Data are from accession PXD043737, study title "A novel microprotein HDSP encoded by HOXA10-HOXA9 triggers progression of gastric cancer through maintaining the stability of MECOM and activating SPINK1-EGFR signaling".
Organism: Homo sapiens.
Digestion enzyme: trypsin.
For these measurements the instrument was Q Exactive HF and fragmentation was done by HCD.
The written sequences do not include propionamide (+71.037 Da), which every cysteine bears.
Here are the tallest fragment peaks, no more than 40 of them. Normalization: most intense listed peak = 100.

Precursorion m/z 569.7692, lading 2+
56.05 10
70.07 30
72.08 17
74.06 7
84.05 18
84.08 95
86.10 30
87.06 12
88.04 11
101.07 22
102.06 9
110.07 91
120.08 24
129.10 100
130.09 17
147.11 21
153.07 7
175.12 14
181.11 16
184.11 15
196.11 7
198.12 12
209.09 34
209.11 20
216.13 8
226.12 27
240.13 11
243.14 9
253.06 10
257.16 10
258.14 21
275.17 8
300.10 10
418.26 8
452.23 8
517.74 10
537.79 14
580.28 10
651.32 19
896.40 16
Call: NKGNECFQK, probability 0.90
Molecular formula: C47H75N15O16S | Calculated monoisotopic mass: 1137.5237 Da | Precursor error: +0.1 ppm | Intensity explained: 49% | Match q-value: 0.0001 | Species: Homo sapiens | Order taken from the database: N1-K2, G3-F7
Fragment assignments: 129.10 = y1-H2O, 84.08 = immonium K-NH3, 226.12 = b2-NH3, 120.08 = immonium F, 101.07 = immonium Q, 147.11 = y1, 258.14 = y2-NH3, 84.05 = immonium E-H2O, 130.09 = y1-NH3, 896.40 = y7, 87.06 = a1, 257.16 = y2-H2O, 243.14 = b2, 102.06 = immonium E, 275.17 = y2